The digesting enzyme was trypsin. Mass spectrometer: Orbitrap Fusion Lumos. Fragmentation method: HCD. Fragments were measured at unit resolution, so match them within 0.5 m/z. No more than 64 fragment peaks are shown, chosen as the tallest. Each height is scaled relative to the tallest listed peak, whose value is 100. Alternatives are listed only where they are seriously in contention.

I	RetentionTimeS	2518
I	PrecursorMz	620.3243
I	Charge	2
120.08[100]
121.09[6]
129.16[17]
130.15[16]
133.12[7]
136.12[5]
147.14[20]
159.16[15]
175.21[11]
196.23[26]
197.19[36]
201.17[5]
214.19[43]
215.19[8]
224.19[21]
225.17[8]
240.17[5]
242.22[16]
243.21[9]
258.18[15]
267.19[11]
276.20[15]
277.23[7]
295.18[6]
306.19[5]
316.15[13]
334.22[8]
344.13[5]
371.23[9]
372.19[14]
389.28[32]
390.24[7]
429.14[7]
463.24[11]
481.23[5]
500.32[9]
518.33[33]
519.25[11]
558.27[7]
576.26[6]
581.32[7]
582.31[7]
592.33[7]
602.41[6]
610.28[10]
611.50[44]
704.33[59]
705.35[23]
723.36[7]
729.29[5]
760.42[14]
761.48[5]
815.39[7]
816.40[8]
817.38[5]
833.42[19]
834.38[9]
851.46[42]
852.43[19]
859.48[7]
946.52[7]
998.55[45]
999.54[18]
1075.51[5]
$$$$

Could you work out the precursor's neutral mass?
1238.634 Da, calculated as (m/z − 1.00728) × 2.

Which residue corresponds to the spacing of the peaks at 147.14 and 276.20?
The gap comes to 129.06. The residue that fits is glutamate (E), residue mass 129.04.

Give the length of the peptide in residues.
A total of 9 residues.

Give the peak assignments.
147.14	y1
276.20	y2
518.33	y4
704.33	y5
851.46	y6
998.55	y7
242.22	b2
129.16	y1-H2O
258.18	y2-H2O
224.19	b2-H2O
372.19	b3-NH3
946.52	b7-H2O
1075.51	b8-H2O
214.19	a2
371.23	b3-H2O or y3-H2O
389.28	y3 or b3
833.42	b6-H2O or y6-H2O
611.50	p-H2O 2+
120.08	Imm-F
159.16	Imm-W
519.25	y4 isotope
852.43	y6 isotope
999.54	y7 isotope

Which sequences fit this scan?
QLFFWELEK, probability 99%